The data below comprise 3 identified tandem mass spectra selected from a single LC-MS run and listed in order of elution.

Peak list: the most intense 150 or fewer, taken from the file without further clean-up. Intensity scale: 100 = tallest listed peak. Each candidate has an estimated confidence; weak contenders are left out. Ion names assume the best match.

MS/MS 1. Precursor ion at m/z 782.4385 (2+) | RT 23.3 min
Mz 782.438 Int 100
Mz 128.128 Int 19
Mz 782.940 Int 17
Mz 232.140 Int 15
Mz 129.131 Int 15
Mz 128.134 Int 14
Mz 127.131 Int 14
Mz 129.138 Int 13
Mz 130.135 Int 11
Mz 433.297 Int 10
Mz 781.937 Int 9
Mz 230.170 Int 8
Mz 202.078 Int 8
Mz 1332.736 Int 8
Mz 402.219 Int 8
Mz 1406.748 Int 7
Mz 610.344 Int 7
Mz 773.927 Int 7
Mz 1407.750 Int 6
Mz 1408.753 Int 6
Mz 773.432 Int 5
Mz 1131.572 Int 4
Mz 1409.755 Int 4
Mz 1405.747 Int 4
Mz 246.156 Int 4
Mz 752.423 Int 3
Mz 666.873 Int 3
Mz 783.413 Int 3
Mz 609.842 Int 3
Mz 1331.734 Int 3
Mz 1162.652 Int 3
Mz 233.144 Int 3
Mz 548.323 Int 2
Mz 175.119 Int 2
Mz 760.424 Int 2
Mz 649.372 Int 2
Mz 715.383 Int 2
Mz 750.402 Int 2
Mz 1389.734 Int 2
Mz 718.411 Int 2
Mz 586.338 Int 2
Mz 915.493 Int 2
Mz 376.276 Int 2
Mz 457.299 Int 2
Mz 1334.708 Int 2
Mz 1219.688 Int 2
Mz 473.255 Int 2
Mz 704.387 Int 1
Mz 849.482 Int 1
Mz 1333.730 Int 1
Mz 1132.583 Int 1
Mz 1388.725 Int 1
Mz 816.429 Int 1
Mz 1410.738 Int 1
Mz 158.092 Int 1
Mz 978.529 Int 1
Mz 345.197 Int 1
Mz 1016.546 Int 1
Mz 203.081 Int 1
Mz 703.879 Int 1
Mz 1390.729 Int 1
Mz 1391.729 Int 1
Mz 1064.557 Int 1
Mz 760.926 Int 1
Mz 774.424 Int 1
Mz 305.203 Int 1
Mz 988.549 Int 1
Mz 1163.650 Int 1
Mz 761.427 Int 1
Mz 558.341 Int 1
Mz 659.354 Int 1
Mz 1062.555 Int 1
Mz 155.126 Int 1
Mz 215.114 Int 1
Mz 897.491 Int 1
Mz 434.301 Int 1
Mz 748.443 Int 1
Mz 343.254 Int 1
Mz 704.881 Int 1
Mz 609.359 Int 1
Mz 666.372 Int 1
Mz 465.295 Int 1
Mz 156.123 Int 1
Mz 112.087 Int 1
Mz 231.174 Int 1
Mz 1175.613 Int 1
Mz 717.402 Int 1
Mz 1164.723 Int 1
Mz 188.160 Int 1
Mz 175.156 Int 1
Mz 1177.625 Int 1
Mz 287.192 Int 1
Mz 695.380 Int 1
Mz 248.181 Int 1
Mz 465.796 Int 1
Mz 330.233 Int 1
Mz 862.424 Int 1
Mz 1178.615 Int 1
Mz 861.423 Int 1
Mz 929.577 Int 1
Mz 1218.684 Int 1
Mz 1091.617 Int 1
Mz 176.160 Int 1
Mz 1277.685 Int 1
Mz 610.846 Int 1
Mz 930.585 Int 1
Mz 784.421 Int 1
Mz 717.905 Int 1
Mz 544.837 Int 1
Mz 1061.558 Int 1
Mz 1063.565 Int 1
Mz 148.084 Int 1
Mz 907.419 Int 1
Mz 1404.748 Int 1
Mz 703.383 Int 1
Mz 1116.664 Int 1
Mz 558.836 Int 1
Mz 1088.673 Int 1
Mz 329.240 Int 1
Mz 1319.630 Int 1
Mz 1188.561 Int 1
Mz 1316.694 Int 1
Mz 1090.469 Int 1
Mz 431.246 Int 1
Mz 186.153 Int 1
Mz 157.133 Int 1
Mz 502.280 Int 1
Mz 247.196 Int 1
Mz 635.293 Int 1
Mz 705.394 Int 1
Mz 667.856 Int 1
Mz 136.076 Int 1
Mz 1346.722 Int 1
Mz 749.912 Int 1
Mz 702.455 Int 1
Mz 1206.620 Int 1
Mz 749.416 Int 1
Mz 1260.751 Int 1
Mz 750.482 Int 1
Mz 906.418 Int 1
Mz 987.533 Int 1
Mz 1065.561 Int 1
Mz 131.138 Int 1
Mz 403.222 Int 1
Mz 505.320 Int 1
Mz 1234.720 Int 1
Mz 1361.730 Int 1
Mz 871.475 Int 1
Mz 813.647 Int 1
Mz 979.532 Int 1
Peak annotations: y1 (175.12), y2 (232.14), y8 (861.42), y9 (1218.68), y9²⁺ (609.84), b1 (345.20), b2 (702.46), b5 (929.58), b5²⁺ (465.30), b8 (1331.73), b8²⁺ (666.37), y1-NH3 (158.09), y2-NH3 (215.11), precursor-NH3²⁺ (773.43), precursor²⁺ (781.94), immonium R-NH3 (112.09), whole tag (230.17), reporter (127.13), reporter (128.13), reporter (128.13), reporter (129.13), reporter (129.14), reporter (130.14), reporter (131.14), whole tag isotope (231.17), y2 isotope (233.14), b5²⁺ isotope (465.80), y9²⁺ isotope (610.34), y9²⁺ 2nd isotope (610.85), b8²⁺ isotope (666.87), precursor-NH3²⁺ isotope (773.93), precursor-NH3²⁺ 2nd isotope (774.42), precursor²⁺ isotope (782.44), precursor²⁺ 2nd isotope (782.94), y8 isotope (862.42), b5 isotope (930.59), y9 isotope (1219.69), b8 isotope (1332.74), b8 2nd isotope (1333.73)
Candidate sequences:
1. [TMT6plex]-DK[TMT6plex]GGLWTDGR selected as M+1 | confident
Monoisotopic mass: 1561.8618 Da

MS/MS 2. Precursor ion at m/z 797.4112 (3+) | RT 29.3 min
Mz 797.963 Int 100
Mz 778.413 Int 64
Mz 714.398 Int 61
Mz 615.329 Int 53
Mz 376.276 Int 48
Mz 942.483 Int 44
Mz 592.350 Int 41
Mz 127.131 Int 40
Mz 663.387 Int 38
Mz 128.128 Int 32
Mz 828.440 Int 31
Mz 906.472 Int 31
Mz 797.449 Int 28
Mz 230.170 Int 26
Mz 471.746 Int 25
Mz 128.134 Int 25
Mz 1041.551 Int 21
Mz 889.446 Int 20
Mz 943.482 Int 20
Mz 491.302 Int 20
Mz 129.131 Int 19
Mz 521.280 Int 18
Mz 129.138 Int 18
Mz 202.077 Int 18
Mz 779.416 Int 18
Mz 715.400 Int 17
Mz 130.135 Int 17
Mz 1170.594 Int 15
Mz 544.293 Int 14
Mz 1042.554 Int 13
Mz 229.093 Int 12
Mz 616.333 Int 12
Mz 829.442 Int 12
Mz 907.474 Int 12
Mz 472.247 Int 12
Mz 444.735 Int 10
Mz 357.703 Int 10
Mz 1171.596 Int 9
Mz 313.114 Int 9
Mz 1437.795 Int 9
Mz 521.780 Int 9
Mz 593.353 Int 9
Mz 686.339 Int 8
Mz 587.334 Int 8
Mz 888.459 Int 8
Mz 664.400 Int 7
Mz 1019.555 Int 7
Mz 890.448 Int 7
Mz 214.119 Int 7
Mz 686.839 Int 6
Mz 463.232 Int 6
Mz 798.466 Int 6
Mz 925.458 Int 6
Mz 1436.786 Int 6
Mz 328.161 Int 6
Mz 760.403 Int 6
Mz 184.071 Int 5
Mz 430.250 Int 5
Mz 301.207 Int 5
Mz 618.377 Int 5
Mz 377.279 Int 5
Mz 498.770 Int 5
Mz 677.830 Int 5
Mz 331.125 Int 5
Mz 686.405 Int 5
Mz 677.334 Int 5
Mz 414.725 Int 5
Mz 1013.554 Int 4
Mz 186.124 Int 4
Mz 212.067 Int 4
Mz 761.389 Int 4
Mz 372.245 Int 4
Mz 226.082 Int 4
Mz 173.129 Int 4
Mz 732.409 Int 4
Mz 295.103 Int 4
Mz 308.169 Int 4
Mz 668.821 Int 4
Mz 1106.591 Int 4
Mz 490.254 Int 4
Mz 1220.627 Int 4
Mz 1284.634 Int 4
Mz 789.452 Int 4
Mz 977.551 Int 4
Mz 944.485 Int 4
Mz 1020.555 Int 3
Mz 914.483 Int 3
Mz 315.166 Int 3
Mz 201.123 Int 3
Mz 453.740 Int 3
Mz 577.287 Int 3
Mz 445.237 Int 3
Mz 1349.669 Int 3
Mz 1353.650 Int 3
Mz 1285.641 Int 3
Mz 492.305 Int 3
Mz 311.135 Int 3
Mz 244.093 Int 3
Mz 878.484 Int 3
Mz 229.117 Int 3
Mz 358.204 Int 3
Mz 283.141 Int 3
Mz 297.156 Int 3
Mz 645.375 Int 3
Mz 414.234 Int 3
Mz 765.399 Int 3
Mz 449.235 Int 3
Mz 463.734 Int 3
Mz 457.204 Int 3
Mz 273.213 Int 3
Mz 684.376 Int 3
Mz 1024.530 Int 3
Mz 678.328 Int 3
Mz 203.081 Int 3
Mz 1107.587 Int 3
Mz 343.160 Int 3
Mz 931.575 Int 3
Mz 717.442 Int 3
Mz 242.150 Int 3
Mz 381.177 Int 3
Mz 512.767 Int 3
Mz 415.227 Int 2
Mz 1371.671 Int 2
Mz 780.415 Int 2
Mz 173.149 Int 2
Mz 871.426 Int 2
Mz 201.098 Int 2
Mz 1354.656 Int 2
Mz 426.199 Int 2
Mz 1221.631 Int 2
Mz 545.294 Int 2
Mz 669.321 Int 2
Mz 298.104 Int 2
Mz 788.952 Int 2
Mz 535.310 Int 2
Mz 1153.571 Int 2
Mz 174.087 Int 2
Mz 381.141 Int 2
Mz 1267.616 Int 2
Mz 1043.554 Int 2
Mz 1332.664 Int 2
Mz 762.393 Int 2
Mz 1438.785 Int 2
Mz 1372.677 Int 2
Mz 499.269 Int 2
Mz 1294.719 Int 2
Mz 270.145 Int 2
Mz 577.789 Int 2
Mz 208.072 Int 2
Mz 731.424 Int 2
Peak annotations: y1 (376.28), y2 (491.30), y3 (592.35), y4 (663.39), y5 (778.41), y6 (906.47), y6²⁺ (453.74), y7 (1019.56), y8 (1106.59), y9 (1220.63), y10 (1349.67), y14²⁺ (888.46), b1 (301.21), b2 (430.25), b3 (544.29), b4 (615.33), b5 (714.40), b6 (828.44), b7 (942.48), b8 (1041.55), b9 (1170.59), b10 (1284.63), b11 (1371.67), y4-H2O (645.38), y5-H2O (760.40), y5-NH3 (761.39), y6-NH3 (889.45), y6-H2O²⁺ (444.74), b7-NH3 (925.46), b8-NH3 (1024.53), b9-NH3 (1153.57), b10-NH3 (1267.62), b11-H2O (1353.65), a1 (273.21), a4 (587.33), a5 (686.41), a7 (914.48), a8 (1013.55), internal SL-CO (173.13), internal VN-CO (186.12), internal NN-CO (201.10), internal SL (201.12), internal VN (214.12), internal EN-H2O (226.08), internal NN (229.09), internal VE (229.12), internal LQ (242.15), internal EN (244.09), internal NSL-H2O (297.16), internal ENS-H2O (313.11), internal NSL (315.17), internal VNN (328.16), internal ENS (331.13), internal NVE (343.16), internal NNVE (457.20), whole tag (230.17), reporter (127.13), reporter (128.13), reporter (128.13), reporter (129.13), reporter (129.14), reporter (130.14), y1 isotope (377.28), y6-H2O²⁺ isotope (445.24), y2 isotope (492.31), b3 isotope (545.29), y3 isotope (593.35), b4 isotope (616.33), b5 isotope (715.40), y5-NH3 isotope (762.39), y5 isotope (779.42), y5 2nd isotope (780.42), b6 isotope (829.44), y6-NH3 isotope (890.45), y6 isotope (907.47), b7 isotope (943.48), b7 2nd isotope (944.49), y7 isotope (1020.56), b8 isotope (1042.55), b8 2nd isotope (1043.55), y8 isotope (1107.59), b9 isotope (1171.60), y9 isotope (1221.63), b10 isotope (1285.64), b11-H2O isotope (1354.66), b11 isotope (1372.68)
Candidate sequences:
1. [TMT6plex]-AENAVNNVENSLQN[Deamidated]ATDK[TMT6plex] | confident
Monoisotopic mass: 2389.2127 Da

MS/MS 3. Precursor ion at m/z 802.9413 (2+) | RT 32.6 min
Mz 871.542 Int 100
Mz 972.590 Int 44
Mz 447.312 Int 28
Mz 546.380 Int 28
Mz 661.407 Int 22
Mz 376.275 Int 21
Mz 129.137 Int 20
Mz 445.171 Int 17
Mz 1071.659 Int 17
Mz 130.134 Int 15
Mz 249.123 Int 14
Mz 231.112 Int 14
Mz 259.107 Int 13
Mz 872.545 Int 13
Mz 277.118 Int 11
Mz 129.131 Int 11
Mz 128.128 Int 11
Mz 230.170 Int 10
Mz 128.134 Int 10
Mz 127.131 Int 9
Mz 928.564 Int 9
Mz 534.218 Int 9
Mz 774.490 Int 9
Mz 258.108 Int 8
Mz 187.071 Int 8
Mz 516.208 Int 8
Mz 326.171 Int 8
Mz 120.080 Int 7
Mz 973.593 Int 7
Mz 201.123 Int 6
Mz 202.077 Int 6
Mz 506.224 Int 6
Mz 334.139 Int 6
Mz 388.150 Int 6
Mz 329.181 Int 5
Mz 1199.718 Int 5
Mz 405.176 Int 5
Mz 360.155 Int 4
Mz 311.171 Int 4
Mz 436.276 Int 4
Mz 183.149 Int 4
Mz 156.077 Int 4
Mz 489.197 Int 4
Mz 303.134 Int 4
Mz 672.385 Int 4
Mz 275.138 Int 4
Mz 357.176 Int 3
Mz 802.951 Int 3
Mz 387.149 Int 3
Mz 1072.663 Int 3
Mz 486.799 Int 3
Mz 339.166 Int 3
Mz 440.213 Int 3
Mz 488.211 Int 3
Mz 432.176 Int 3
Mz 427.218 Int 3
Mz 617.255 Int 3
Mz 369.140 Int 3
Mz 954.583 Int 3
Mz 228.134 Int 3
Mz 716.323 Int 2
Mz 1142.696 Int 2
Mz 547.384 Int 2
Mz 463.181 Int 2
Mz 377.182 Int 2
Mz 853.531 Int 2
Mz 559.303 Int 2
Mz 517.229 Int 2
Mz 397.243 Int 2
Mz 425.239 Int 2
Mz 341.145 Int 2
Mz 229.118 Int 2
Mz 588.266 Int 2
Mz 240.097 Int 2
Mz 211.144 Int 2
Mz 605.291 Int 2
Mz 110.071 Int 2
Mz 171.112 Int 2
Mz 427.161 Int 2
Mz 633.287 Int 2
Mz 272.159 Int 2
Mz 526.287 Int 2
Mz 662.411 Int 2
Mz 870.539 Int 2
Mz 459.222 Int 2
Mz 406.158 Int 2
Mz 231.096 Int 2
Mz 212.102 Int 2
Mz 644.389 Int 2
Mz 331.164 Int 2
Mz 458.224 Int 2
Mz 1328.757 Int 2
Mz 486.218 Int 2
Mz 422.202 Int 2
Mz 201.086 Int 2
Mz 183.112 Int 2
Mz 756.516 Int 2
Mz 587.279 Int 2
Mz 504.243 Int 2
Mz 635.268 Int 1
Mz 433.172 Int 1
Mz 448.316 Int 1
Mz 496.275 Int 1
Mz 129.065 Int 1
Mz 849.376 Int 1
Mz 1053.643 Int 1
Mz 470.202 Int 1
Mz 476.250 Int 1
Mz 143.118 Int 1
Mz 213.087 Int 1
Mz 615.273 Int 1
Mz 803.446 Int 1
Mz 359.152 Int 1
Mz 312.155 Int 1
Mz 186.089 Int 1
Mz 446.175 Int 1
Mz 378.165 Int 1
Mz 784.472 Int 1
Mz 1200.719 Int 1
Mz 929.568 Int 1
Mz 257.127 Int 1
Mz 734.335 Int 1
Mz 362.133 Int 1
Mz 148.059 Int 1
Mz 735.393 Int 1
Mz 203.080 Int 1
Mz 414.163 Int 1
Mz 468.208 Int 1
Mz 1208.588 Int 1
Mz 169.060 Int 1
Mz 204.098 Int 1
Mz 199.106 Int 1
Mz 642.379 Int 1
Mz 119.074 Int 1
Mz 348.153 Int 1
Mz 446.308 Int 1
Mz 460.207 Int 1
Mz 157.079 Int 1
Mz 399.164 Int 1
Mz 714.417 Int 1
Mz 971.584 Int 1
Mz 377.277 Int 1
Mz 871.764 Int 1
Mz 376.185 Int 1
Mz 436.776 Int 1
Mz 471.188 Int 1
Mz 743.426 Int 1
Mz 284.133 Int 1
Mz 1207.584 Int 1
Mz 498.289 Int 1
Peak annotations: y1 (376.28), y2 (447.31), y3 (546.38), y4 (661.41), y5 (774.49), y6 (871.54), y6²⁺ (436.28), y7 (972.59), y7²⁺ (486.80), y8 (1071.66), y9 (1142.70), y10 (1199.72), y11 (1328.76), b2 (277.12), b3 (406.16), b4 (463.18), b5 (534.22), b6 (633.29), b7 (734.34), y6-H2O (853.53), y7-H2O (954.58), y8-H2O (1053.64), b2-H2O (259.11), b3-H2O (388.15), b4-H2O (445.17), b5-H2O (516.21), b6-H2O (615.27), b7-H2O (716.32), a2 (249.12), a3 (378.17), a5 (506.22), a6 (605.29), internal GA (129.07), internal AV-CO (143.12), internal EG-H2O (169.06), internal AV (171.11), internal VT-H2O (183.11), internal PL-CO (183.15), internal EG (187.07), internal TP (199.11), internal VT (201.12), internal PL (211.14), internal GAV (228.13), internal LD (229.12), internal EGA-H2O (240.10), internal EGA (258.11), internal AVT (272.16), internal PLD (326.17), internal GAVT (329.18), internal FEG (334.14), internal EGAV (357.18), internal FEGA (405.18), internal PLDV (425.24), internal TPLD (427.22), internal PLDVA (496.28), immonium F (120.08), whole tag (230.17), reporter (127.13), reporter (128.13), reporter (128.13), reporter (129.13), reporter (129.14), reporter (130.13), y1 isotope (377.28), y6²⁺ isotope (436.78), b4-H2O isotope (446.18), y2 isotope (448.32), y3 isotope (547.38), y4 isotope (662.41), y6 isotope (872.55), y7 isotope (973.59), y8 isotope (1072.66), y10 isotope (1200.72)
Candidate sequences:
1. EFEGAVTPLDVAK[TMT6plex] | confident
Monoisotopic mass: 1603.8660 Da

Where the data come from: This one is from Chryseobacterium sp. P567. The sample: strain: WX1; material: cells; time: 24 h; medium: doxycycline degradation medium. Peptides were produced with trypsin as the protease. Fragmentation was carried out by HCD, with Orbitrap Exploris 480 as the instrument.